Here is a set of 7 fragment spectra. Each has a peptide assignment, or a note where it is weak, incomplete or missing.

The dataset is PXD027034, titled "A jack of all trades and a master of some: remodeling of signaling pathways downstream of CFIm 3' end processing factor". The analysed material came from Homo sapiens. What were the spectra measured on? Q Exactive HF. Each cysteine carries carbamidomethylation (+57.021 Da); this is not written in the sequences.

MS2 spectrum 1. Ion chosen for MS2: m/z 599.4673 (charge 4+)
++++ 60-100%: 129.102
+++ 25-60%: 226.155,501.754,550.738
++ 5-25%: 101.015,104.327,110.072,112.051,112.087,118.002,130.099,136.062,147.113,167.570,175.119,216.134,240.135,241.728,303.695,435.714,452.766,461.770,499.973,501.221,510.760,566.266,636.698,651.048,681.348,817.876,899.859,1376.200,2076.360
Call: unassigned

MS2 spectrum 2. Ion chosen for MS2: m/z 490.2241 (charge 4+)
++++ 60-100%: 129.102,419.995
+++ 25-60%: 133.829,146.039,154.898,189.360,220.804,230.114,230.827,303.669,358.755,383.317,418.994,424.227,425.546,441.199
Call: no confident match

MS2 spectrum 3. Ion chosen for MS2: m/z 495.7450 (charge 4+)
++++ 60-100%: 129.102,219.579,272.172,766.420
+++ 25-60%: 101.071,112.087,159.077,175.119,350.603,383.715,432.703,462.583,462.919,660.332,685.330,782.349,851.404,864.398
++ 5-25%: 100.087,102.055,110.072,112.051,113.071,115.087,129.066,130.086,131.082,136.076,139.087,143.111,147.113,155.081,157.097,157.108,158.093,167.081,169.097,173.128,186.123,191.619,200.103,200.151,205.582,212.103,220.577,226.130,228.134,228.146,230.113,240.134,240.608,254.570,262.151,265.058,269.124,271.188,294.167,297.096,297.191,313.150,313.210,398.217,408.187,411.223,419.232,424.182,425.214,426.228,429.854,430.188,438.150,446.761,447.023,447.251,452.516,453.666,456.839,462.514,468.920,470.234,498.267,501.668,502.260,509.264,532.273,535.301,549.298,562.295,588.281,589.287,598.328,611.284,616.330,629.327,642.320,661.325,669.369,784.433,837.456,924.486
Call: ASGKTSQVGAASAPAKES(ph)PR (prob. 99%)
Species: Homo sapiens
Interpreted peaks:
175.119,y1
272.172,y2
864.398,y7
432.703,y7(2+)
611.284,y12(2+)
159.077,b2
532.273,b6
660.332,b7
157.108,y1-H2O
158.093,y1-NH3
470.234,y4-H3PO4
598.328,y5-H3PO4
669.369,y6-H3PO4
766.420,y7-H3PO4
383.715,y7-H3PO4(2+)
837.456,y8-H3PO4
419.232,y8-H3PO4(2+)
924.486,y9-H3PO4
498.267,y10-H3PO4(2+)
562.295,y12-H3PO4(2+)
642.320,b7-H2O
131.082,a2
200.103,int(GAA)
212.103,int(AAS-H2O)
228.134,int(VGA)
230.113,int(AAS)
240.134,int(APA)
297.191,int(PAK)
426.228,int(PAKE)
101.071,imm. Q
102.055,imm. E
112.087,imm. R-NH3
661.325,b7 iso1

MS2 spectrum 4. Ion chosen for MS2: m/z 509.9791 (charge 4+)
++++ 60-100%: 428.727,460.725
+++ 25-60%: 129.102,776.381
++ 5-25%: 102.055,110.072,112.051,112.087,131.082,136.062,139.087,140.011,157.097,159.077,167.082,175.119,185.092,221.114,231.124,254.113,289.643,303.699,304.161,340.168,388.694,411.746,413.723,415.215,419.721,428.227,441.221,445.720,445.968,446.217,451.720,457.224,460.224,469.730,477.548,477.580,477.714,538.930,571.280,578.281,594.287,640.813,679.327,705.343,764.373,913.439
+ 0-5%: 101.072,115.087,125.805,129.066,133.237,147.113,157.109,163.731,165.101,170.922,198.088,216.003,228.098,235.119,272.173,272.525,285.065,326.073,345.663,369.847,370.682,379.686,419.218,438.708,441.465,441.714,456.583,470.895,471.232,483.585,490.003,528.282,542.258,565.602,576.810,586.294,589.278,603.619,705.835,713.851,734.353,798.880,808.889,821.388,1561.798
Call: SAS(ph)PSTQQEKHPTHHER (prob. 85%); else SASPS(ph)TQQEKHPTHHER (prob. 10%)
The site of the modification is ambiguous.
Species: Homo sapiens
Interpreted peaks for the leading candidate:
175.119,y1
304.161,y2
441.221,y3
221.114,y3(2+)
578.281,y4
289.643,y4(2+)
679.327,y5
340.168,y5(2+)
776.381,y6
388.694,y6(2+)
913.439,y7
457.224,y7(2+)
713.851,y11(2+)
764.373,y12(2+)
538.930,y13(3+)
571.280,y14(3+)
159.077,b2
326.073,b3
157.109,y1-H2O
379.686,y6-H2O(2+)
640.813,y10-H2O(2+)
705.343,y11-NH3(2+)
798.880,y13-H2O(2+)
228.098,b3-H3PO4
131.082,a2
542.258,int(PSTQQ)
101.072,imm. Q
102.055,imm. E
110.072,imm. H
112.087,imm. R-NH3
705.835,y11-NH3(2+) iso1

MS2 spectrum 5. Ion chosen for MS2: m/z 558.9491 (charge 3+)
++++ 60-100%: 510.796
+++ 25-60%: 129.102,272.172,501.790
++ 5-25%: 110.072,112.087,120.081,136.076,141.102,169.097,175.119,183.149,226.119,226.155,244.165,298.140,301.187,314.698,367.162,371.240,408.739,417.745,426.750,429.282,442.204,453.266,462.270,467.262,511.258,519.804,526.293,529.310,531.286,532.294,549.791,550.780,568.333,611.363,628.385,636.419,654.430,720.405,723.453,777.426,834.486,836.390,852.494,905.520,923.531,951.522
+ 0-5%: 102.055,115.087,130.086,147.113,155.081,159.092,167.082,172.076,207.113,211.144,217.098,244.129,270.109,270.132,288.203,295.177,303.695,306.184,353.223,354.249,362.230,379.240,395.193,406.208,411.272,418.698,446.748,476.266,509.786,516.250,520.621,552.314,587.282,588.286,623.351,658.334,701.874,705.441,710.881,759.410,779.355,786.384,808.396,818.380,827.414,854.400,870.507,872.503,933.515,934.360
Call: no reliable match

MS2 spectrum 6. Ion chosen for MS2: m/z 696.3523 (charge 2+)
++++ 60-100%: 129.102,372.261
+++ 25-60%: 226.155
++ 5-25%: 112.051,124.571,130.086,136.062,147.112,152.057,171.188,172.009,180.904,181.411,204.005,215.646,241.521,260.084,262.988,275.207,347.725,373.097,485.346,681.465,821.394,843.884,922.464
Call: not identified

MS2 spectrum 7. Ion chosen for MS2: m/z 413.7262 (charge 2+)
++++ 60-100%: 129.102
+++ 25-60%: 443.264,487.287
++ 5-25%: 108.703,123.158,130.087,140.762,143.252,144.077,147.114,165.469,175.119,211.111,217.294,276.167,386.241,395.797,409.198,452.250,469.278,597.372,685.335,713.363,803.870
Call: no confident match